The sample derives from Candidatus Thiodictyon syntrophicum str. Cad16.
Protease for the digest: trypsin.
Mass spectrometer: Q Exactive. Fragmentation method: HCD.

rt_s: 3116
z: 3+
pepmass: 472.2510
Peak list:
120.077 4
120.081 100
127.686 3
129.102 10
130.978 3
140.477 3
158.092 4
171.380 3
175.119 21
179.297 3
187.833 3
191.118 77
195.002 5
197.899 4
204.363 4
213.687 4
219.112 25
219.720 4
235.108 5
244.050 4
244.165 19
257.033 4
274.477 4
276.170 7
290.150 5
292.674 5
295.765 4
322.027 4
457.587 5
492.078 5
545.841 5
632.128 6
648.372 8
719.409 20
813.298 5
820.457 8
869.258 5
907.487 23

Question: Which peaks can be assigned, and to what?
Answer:
y2: 244.165
y5: 648.372
y6: 719.409
y7: 820.457
y8: 907.487
b2: 219.112
b3: 290.150
y1-18: 129.102
a2: 191.118
internal FS: 235.108
internal FK: 276.170
imm. F: 120.081

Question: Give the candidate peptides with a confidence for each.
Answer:
#1 AFAAFSTAEFKPK, 99%

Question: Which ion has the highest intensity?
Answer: m/z 120.081 is due to imm. F, that is, the immonium ion of phenylalanine.

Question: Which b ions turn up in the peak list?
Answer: b2 and b3.

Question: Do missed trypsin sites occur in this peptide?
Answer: The peptide contains none.